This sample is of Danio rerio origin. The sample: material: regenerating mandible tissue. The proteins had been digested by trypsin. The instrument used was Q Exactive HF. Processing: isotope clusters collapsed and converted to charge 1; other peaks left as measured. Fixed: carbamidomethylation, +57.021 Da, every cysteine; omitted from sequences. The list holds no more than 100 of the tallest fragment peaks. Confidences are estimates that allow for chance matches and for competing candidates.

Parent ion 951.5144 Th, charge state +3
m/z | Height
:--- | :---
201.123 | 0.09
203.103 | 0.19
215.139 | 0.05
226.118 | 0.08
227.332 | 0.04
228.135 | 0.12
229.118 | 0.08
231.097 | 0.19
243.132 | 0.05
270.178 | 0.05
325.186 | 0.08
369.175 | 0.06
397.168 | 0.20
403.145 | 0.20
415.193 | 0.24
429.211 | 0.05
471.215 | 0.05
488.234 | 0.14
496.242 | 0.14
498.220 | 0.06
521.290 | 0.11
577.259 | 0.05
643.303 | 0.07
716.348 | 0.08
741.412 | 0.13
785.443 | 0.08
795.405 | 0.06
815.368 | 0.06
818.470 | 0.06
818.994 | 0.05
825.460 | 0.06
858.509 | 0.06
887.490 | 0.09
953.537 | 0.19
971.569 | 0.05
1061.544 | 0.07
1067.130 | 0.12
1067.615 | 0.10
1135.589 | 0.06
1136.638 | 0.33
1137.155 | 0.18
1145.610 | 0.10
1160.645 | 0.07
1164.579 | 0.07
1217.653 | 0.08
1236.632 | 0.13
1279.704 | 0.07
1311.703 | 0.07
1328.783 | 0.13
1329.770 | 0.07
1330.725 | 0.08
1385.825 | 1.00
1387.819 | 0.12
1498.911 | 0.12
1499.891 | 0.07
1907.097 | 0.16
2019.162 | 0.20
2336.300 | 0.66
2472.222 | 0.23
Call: TEDGIGM[Oxidation]ILGVN[Deamidated]HIGPFLLTNLLLER
Confidence in the match: 0.65
Other possibilities: TEDGIGM[Oxidation]ILGVNHIGPFLLTNLLLER isolated at M+1 - 0.15
The 1 Da shift has two readings: isotope or deamidation.
Ion assignments (first sequence): y7 at 858.509; y11 at 1328.783; y12 at 1385.825; y13 at 1498.911; y14++ at 818.470; y17 at 1907.097; y19++ at 1067.130; y24++ at 1311.703; b2 at 231.097; b4 at 403.145; y21-NH3++ at 1160.645; b5-H2O at 498.220; b8-H2O at 815.368; b25-H2O++ at 1330.725; a2 at 203.103; GIG internal at 228.135